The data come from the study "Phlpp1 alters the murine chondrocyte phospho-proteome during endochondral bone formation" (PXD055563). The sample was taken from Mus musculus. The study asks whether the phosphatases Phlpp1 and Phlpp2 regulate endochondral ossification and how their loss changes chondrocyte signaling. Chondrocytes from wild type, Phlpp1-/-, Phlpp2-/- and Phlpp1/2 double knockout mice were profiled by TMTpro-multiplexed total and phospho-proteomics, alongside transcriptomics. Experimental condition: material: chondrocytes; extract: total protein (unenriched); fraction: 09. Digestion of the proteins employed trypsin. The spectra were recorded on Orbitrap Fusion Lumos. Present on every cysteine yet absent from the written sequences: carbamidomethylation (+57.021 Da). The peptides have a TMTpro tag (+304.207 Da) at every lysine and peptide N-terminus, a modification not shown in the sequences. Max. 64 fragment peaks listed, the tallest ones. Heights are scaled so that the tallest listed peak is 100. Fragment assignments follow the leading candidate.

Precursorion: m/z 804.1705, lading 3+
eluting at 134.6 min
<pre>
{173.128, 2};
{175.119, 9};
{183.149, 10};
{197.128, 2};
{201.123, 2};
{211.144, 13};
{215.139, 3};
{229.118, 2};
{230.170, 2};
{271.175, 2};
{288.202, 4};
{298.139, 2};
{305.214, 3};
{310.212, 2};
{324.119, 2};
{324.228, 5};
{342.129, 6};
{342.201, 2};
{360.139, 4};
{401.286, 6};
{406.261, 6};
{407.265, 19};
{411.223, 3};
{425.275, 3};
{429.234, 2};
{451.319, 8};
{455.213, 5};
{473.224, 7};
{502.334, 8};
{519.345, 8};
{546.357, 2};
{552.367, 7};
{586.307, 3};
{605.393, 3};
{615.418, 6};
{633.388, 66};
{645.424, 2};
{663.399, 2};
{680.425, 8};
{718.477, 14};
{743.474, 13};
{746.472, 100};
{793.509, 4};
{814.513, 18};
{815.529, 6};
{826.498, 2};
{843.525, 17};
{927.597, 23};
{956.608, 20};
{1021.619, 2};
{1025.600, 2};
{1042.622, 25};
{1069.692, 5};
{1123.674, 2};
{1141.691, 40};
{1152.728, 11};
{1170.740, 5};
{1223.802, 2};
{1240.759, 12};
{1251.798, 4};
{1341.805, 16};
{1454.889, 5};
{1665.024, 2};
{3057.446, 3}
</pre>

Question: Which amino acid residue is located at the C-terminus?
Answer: Arginine (R).

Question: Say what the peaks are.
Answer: 173.128 = internal-TV-CO; 175.119 = y1; 183.149 = internal-IP-CO; 197.128 = internal-LT-H2O; 201.123 = internal-TV; 211.144 = internal-IP; 215.139 = internal-LT; 229.118 = internal-DL; 271.175 = y2-NH3; 288.202 = y2; 305.214 = intact tag; 324.228 = internal-IPL; 401.286 = y3; 406.261 = b1; 425.275 = internal-PLLT; 502.334 = y4; 519.345 = b2; 605.393 = a3; 615.418 = y5; 633.388 = b3; 718.477 = a4; 743.474 = y6; 746.472 = b4; 814.513 = y7; 815.529 = a5; 826.498 = b5-NH3; 843.525 = b5; 927.597 = y8; 956.608 = b6; 1025.600 = y9-NH3; 1042.622 = y9; 1069.692 = b7; 1123.674 = y10-H2O; 1141.691 = y10; 1152.728 = b8-H2O; 1170.740 = b8; 1240.759 = y11; 1251.798 = b9-H2O; 1341.805 = y12; 1454.889 = y13; 1665.024 = y15

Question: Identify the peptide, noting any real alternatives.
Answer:
- TINIPLLTVVDLAQLTLLR	confident

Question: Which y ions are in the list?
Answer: y1, y2, y3, y4, y5, y6, y7, y8, y9, y10, y11, y12, y13 and y15.